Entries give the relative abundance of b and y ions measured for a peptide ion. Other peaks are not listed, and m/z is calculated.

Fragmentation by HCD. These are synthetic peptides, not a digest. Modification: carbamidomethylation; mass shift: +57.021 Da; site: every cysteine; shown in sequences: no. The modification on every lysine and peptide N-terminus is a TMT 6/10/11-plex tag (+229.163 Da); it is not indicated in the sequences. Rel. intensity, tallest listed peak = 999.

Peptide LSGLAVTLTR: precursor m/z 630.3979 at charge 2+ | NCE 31
175.119 : 400 [y_1]
276.167 : 40 [y_2]
343.254 : 400 [b_1]
389.251 : 30 [y_3]
430.286 : 140 [b_2]
487.308 : 50 [b_3]
490.298 : 70 [y_4]
589.367 : 40 [y_5]
600.392 : 200 [b_4]
660.404 : 130 [y_6]
671.429 : 450 [b_5]
770.497 : 490 [b_6]
773.488 : 70 [y_7]
830.509 : 260 [y_8]
871.545 : 460 [b_7]
917.541 : 999 [y_9]
984.629 : 190 [b_8]
1085.677 : 260 [b_9]

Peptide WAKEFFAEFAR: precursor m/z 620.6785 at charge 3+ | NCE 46
175.119 : 999 [y_1]
246.156 : 50 [y_2]
393.224 : 240 [y_3]
416.250 : 200 [b_1]
422.776 : 50 [b_3^2+]
487.287 : 370 [b_2]
522.267 : 40 [y_4]
560.831 : 260 [b_5^2+]
593.304 : 80 [y_5]
634.366 : 240 [b_6^2+]
669.884 : 130 [b_7^2+]
722.893 : 40 [y_10^2+]
734.405 : 90 [b_8^2+]
740.373 : 40 [y_6]
887.441 : 110 [y_7]
1016.484 : 40 [y_8]

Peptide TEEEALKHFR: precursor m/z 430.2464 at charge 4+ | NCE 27
175.119 : 70 [y_1]
230.127 : 190 [y_3^2+]
272.840 : 70 [y_4^3+]
310.534 : 110 [y_5^3+]
322.187 : 120 [y_2]
331.218 : 140 [b_1]
334.213 : 400 [y_6^3+]
377.228 : 100 [y_7^3+]
408.756 : 749 [y_4^2+]
420.242 : 40 [y_8^3+]
459.246 : 290 [y_3]
460.260 : 609 [b_2]
465.298 : 789 [y_5^2+]
500.816 : 999 [y_6^2+]
515.289 : 10 [b_9^3+]
565.338 : 370 [y_7^2+]
589.303 : 400 [b_3]
629.859 : 70 [y_8^2+]
630.366 : 130 [b_7^2+]
718.346 : 210 [b_4]
789.383 : 110 [b_5]

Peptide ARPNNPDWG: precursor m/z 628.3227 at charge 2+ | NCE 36
262.119 : 60 [y_2]
301.207 : 10 [b_1]
334.706 : 30 [b_4^2+]
391.727 : 100 [b_5^2+]
440.254 : 60 [b_6^2+]
457.308 : 30 [b_2]
474.198 : 40 [y_4]
497.767 : 999 [b_7^2+]
590.807 : 60 [b_8^2+]
668.404 : 20 [b_4]
782.447 : 60 [b_5]
994.527 : 70 [b_7]

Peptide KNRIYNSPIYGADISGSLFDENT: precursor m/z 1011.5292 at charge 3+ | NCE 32
120.066 : 40 [y_1]
234.108 : 130 [y_2]
485.832 : 40 [b_4^2+]
587.428 : 130 [b_1]
624.385 : 120 [b_6^2+]
667.901 : 110 [b_7^2+]
716.427 : 80 [b_8^2+]
772.969 : 380 [b_9^2+]
854.501 : 320 [b_10^2+]
883.012 : 140 [b_11^2+]
918.530 : 220 [b_12^2+]
976.044 : 999 [b_13^2+]
1032.586 : 290 [b_14^2+]
1076.102 : 200 [b_15^2+]
1104.613 : 130 [b_16^2+]
1148.129 : 310 [b_17^2+]
1204.671 : 250 [b_18^2+]
1278.205 : 90 [b_19^2+]
1335.718 : 160 [b_20^2+]
1400.240 : 90 [b_21^2+]

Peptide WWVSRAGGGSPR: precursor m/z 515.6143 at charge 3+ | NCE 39
175.119 : 679 [y_1]
272.172 : 260 [y_2]
301.156 : 20 [y_7^2+]
359.204 : 80 [y_3]
379.207 : 90 [y_8^2+]
416.250 : 569 [b_1]
422.723 : 90 [y_9^2+]
472.257 : 220 [y_10^2+]
472.769 : 400 [b_5^2+]
508.287 : 20 [b_6^2+]
530.268 : 829 [y_6]
536.798 : 20 [b_7^2+]
565.309 : 709 [b_8^2+]
593.820 : 290 [b_9^2+]
601.305 : 919 [y_7]
602.329 : 999 [b_2]
637.336 : 719 [b_10^2+]
685.862 : 220 [b_11^2+]
701.397 : 390 [b_3]
788.429 : 100 [b_4]
1129.610 : 20 [b_8]

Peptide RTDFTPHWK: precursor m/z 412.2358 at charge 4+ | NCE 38
193.639 : 30 [b_1^2+]
244.163 : 10 [b_2^2+]
301.677 : 999 [b_3^2+]
350.211 : 90 [y_3^2+]
362.196 : 20 [b_7^3+]
375.211 : 290 [b_4^2+]
376.276 : 899 [y_1]
398.737 : 40 [y_4^2+]
425.735 : 659 [b_5^2+]
474.261 : 120 [b_6^2+]
487.319 : 30 [b_2]
542.790 : 50 [b_7^2+]
562.355 : 629 [y_2]
602.346 : 50 [b_3]
699.414 : 70 [y_3]
749.414 : 40 [b_4]
796.467 : 20 [y_4]
850.462 : 40 [b_5]

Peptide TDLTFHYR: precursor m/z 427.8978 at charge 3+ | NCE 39
175.119 : 250 [y_1]
238.124 : 270 [y_3^2+]
311.658 : 40 [y_4^2+]
331.218 : 90 [b_1]
338.182 : 330 [y_2]
362.182 : 10 [y_5^2+]
446.245 : 999 [b_2]
475.241 : 290 [y_3]
476.238 : 70 [y_7^2+]
559.329 : 200 [b_3]
622.310 : 130 [y_4]
660.377 : 80 [b_4]
723.357 : 50 [y_5]